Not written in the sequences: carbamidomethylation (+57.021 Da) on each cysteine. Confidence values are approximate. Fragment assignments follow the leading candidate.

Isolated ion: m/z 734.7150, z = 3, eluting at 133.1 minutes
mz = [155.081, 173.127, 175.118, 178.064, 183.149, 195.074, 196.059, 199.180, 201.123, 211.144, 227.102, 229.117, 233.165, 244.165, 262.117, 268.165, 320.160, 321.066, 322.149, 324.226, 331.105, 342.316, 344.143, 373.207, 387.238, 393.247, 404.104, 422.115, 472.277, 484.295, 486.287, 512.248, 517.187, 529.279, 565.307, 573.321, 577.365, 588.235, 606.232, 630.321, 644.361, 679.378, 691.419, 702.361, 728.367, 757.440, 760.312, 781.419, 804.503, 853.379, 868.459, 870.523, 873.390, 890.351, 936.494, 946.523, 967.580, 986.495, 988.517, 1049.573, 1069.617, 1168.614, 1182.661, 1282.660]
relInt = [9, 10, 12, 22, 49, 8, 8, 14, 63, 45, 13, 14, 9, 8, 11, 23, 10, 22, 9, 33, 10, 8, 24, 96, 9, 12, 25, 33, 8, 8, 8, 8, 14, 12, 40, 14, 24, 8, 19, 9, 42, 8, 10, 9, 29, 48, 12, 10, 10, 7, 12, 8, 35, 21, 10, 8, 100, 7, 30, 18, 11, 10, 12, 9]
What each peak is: y3 +PEK at 373.207, y4 +L at 486.287, y5 +S at 573.321, y6 +A at 644.361, y7 +L at 757.440, y8 +L at 870.523, y9 +P at 967.580, y9 2+ at 484.295, y11 +NT at 1182.661, b2 +CC at 321.066, b3 +T at 422.115, b5 +IA at 606.232, b7 +PG at 760.312, b8 +L at 873.390, b3-H2O at 404.104, b4-H2O at 517.187, internal PG at 155.081, internal SL-CO at 173.127, internal PL-CO at 183.149, internal SL at 201.123, internal PL at 211.144, internal PE at 227.102, internal FN at 262.117, internal PGL at 268.165, internal PLL at 324.226, internal PGLFNT at 630.321
Possible peptides:
  CCTIAPGLFNTPLLASLPEK (99%)
Mods: only the fixed ones
Elemental formula: C98H160N24O29S2
Calculated monoisotopic mass: 2201.1224 Da
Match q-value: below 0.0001
Protein: 3-hydroxyacyl-CoA dehydrogenase type-2 (MEDL_30138, A0A8S3SHT2)
Residues: 191-210
Measured neutral mass: 2201.123 Da
Order taken from the database: I4-A5, P6-G7, N10-T11, P18-K20

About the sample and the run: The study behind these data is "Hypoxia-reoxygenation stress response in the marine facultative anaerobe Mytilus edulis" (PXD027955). The sample was sourced from Mytilus edulis. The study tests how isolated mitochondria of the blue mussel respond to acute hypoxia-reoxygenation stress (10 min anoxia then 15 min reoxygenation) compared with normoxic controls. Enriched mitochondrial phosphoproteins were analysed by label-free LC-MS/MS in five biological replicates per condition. The sample: material: digestive gland mitochondria; extract: phosphoprotein enrichment; treatment: normoxic control. Enzymatic digestion was performed using trypsin. Source instrument: Q Exactive.